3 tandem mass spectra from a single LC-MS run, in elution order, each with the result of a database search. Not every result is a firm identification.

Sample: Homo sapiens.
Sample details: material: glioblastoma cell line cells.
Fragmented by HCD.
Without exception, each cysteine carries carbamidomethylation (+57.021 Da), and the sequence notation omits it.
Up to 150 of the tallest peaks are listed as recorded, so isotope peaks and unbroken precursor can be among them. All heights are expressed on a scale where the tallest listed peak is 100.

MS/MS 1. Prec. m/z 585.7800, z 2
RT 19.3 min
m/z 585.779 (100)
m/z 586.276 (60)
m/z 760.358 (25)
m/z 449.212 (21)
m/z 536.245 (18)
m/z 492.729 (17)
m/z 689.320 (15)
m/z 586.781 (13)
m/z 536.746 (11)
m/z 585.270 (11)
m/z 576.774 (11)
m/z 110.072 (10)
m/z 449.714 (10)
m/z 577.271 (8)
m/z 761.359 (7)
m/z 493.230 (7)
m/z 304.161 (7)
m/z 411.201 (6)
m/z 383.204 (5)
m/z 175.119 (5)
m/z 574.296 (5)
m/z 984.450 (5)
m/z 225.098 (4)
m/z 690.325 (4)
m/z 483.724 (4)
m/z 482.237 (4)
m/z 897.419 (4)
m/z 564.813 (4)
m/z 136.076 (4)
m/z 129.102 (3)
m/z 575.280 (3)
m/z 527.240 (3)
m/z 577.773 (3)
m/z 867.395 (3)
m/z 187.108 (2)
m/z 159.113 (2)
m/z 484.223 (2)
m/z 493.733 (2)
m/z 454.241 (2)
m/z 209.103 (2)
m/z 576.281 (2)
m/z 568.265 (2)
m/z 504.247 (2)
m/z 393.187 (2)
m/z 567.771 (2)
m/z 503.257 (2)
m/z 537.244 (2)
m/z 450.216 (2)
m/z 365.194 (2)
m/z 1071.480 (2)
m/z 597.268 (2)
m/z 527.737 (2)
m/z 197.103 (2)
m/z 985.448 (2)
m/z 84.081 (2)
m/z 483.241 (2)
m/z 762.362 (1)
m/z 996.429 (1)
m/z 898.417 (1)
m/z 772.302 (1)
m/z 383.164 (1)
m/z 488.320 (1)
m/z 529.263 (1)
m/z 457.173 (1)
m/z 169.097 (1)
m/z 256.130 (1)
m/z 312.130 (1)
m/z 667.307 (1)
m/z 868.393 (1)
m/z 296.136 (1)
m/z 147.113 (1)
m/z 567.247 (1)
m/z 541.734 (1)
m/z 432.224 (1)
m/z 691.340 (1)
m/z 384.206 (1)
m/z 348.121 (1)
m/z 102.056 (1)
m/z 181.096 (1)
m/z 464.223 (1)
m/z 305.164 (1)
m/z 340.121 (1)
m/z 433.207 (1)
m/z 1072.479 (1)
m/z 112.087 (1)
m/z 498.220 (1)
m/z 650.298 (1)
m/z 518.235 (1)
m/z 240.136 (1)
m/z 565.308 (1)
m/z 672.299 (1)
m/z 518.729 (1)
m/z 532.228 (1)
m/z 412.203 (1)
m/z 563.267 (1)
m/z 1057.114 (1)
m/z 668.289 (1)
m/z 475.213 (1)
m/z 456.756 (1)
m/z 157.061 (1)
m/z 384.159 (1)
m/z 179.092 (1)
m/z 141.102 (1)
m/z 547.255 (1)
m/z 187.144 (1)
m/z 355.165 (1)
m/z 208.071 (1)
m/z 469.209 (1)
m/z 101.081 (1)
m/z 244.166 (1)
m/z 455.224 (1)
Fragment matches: precursor++ 585.779, precursor++ 13C 586.276, y_7 760.358, y_8++ 449.212, y_10++ 536.245, y_9++ 492.729, y_6 689.320, precursor++ 13C2 586.781, y_10++ 13C 536.746, precursor-H2O++ 576.774, imm H 110.072, y_8++ 13C 449.714, precursor-H2O++ 13C 577.271, y_7 13C 761.359, y_9++ 13C 493.230, y_2 304.161, b_4 411.201, a_4 383.204, y_1 175.119, y_5 574.296, y_9 984.450, internal-SH 225.098, y_6 13C 690.325, y_9-H2O++ 483.724, b_5 482.237, y_8 897.419, y_10-H2O++ 527.240, precursor-H2O++ 13C2 577.773, b_9 867.395, b_2 187.108, a_2 159.113, y_9-H2O++ 13C 484.223, y_9++ 13C2 493.733, a_5 454.241, internal-HA 209.103, b_4-H2O 393.187, y_4 503.257, y_10++ 13C2 537.244, y_8++ 13C2 450.216, y_10 1071.480, b_6 597.268, y_10-H2O++ 13C 527.737, internal-SH-CO 197.103, y_9 13C 985.448, b_5 13C 483.241, y_7 13C2 762.362, b_10 996.429, y_8 13C 898.417, b_2-H2O 169.097, b_3-H2O 256.130, internal-SSH 312.130, b_9 13C 868.393, internal-SHA 296.136, y_3 432.224, a_4 13C 384.206, imm E 102.056, b_5-H2O 464.223, y_2 13C 305.164, y_10 13C 1072.479, imm R-NH3 112.087, y_6-NH3 672.299, b_4 13C 412.203
Best candidate: VSSHAN[+0.9840]AAQER
Assignment confidence: 80%
Competing matches: VSSHANAAQ[+0.9840]ER - 15%
The fragments leave the site open.

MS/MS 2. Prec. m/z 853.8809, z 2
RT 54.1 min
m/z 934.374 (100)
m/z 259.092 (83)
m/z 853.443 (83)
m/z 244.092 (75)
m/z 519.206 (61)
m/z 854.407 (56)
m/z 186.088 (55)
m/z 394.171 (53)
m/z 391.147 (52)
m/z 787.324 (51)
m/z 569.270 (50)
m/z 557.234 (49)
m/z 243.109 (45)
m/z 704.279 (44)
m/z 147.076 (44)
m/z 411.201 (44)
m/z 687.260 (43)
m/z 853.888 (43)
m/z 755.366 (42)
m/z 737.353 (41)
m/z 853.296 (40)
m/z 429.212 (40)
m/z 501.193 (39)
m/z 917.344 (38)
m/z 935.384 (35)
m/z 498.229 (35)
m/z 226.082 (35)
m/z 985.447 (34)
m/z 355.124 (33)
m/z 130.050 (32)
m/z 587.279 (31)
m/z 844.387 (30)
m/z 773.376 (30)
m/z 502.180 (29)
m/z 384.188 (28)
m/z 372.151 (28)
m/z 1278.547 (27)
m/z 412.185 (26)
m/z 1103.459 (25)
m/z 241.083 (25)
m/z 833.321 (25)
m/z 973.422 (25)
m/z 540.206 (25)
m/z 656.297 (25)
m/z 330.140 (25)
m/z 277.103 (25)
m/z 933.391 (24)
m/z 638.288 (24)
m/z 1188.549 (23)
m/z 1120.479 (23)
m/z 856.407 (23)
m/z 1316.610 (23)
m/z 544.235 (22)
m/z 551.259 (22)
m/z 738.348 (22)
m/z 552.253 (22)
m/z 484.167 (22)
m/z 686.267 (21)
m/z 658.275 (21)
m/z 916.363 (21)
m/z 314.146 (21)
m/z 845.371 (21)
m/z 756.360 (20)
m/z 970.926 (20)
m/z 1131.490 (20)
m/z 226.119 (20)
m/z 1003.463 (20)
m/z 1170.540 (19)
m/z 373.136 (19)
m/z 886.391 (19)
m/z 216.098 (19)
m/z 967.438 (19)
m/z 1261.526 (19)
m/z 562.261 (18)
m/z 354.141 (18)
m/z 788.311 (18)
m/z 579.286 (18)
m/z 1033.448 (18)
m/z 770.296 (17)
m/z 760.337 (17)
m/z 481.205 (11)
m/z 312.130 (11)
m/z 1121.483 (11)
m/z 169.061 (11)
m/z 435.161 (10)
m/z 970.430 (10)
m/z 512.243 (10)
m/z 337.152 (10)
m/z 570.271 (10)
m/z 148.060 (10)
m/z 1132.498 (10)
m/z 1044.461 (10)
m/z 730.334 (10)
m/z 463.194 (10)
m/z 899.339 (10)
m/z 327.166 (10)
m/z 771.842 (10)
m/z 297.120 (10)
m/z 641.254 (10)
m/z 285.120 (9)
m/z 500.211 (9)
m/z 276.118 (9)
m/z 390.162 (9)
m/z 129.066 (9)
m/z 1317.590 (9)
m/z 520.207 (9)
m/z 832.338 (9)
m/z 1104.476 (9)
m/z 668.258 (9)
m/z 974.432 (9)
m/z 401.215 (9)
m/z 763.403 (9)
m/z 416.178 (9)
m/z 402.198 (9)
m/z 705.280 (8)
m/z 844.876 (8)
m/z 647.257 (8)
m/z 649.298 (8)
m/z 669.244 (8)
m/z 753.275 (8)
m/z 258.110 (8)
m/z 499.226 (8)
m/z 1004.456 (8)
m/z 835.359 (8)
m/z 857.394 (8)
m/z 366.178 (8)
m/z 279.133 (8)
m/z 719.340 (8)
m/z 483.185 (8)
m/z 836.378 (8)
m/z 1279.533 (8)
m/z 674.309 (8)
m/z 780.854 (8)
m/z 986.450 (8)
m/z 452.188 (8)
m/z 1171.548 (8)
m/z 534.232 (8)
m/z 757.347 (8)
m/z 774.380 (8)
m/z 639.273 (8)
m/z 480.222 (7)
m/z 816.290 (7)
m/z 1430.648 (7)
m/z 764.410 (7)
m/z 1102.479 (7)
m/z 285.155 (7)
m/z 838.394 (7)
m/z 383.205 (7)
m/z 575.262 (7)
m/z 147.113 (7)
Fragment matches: y_8 934.374, y_2-NH3 259.092, internal-Q[+0.9840]N 244.092, y_4 519.206, b_2 186.088, b_7-H2O 569.270, b_3 243.109, y_6 704.279, y_1 147.076, b_5-H2O 411.201, y_6-NH3 687.260, b_9-H2O 755.366, b_5 429.212, y_4-H2O 501.193, y_8-NH3 917.344, y_8 13C 935.384, b_6-H2O 498.229, b_3-NH3 226.082, b_11-H2O 985.447, y_1-NH3 130.050, b_7 587.279, b_9 773.376, y_4-NH3 502.180, y_3-H2O 372.151, y_12 1278.547, b_5-NH3 412.185, y_10-NH3 1103.459, y_7 833.321, b_8-H2O 656.297, b_4 330.140, b_13 1188.549, y_10 1120.479, b_10-H2O 856.407, y_6-H2O 686.267, y_8-H2O 916.363, precursor-NH3++ 845.371, b_9-NH3 756.360, b_11 1003.463, b_13-H2O 1170.540, y_3-NH3 373.136, internal-Q[+0.9840]N-CO 216.098, y_12-NH3 1261.526, y_9 1033.448, b_4-H2O 312.130, y_10 13C 1121.483, b_2-NH3 169.061, b_7-H2O 13C 570.271, y_2 276.118, y_3 390.162, y_1-H2O 129.066, b_14 1317.590, y_4 13C 520.207, a_5 401.215, internal-TEGQ 416.178, y_6 13C 705.280, precursor-H2O++ 844.876, y_5 647.257, y_2-H2O 258.110, b_10-NH3 857.394, b_8 674.309, b_11-H2O 13C 986.450, b_13-H2O 13C 1171.548, b_9 13C 774.380, y_7-NH3 816.290, y_10-H2O 1102.479
Best candidate: GQGSVSASVTEGQQ[+0.9840]NEQ
Assignment confidence: 50%
Competing matches: GQGSVSASVTEGQQN[+0.9840]EQ - 40%; GQGSVSASVTEGQQNEQ[+0.9840] - 5%
The fragments leave the site open.

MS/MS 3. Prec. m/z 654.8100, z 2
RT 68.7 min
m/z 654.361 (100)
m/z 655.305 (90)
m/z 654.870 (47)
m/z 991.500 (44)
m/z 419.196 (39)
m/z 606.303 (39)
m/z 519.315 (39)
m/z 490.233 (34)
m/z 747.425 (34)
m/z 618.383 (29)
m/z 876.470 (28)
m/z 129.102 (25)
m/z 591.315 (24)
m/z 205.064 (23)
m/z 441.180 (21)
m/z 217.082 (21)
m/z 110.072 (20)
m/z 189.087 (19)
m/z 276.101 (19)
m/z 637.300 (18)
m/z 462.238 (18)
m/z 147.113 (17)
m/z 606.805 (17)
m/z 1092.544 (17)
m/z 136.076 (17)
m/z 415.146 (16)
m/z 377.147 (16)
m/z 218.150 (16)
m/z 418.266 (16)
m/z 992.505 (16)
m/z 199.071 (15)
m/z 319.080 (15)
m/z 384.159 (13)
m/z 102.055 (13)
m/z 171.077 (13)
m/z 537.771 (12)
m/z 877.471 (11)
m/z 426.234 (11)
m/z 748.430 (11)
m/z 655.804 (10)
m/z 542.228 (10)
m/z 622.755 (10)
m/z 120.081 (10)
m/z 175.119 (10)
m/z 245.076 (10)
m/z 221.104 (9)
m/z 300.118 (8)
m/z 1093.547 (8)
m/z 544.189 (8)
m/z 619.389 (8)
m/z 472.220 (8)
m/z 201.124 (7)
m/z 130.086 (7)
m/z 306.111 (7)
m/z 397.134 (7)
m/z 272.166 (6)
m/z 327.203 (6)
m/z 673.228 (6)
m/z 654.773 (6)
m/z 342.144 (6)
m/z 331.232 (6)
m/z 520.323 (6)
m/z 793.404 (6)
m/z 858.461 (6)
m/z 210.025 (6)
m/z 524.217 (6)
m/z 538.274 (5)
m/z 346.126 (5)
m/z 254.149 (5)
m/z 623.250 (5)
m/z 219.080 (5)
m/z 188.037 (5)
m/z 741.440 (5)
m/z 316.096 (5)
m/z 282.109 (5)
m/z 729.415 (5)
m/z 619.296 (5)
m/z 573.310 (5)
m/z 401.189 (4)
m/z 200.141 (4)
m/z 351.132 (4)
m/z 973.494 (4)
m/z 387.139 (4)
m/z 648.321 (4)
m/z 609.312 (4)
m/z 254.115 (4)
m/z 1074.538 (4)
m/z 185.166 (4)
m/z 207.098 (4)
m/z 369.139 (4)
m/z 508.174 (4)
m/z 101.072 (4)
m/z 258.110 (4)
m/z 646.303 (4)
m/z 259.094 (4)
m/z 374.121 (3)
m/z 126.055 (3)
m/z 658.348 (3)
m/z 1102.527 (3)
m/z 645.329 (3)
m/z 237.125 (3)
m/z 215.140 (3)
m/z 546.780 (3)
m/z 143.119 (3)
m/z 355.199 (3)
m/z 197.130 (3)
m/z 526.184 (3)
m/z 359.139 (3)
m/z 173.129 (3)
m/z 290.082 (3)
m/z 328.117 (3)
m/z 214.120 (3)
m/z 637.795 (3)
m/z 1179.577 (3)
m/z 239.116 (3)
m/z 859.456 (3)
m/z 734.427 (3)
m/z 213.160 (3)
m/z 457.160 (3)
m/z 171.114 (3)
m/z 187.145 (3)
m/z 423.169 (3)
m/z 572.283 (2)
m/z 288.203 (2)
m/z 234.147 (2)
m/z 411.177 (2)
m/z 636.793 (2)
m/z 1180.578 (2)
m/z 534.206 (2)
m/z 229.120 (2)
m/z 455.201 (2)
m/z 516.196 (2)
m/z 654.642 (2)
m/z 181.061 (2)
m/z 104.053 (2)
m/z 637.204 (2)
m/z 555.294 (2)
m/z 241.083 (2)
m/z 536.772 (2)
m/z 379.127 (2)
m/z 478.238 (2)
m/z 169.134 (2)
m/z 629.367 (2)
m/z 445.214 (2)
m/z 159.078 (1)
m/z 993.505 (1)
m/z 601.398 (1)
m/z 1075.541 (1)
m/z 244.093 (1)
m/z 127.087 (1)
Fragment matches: y_9 991.500, y_5 519.315, y_7 747.425, y_6 618.383, y_8 876.470, y_1-H2O 129.102, b_2 217.082, a_2 189.087, y_1 147.113, y_10 1092.544, b_4-H2O 415.146, y_2 218.150, y_4 418.266, y_9 13C 992.505, b_2-H2O 199.071, a_1 102.055, y_10-H2O++ 537.771, y_8 13C 877.471, y_7 13C 748.430, b_3-H2O 300.118, y_10 13C 1093.547, b_5-H2O 544.189, y_6 13C 619.389, y_2-NH3 201.124, y_1-NH3 130.086, b_6-H2O 673.228, y_3 331.232, y_5 13C 520.323, y_8-H2O 858.461, y_10-H2O++ 13C 538.274, internal-TDE 346.126, y_7-H2O 729.415, y_2-H2O 200.141, y_9-H2O 973.494, y_10-H2O 1074.538, precursor-NH3++ 646.303, internal-DEE 374.121, y_10++ 546.780, internal-TDE-H2O 328.117, y_11 1179.577, y_11 13C 1180.578, y_9 13C2 993.505, y_10-H2O 13C 1075.541
Best candidate: Q[+0.9840]STDEEVTSLAK
Assignment confidence: 99%
Intensity explained: 36%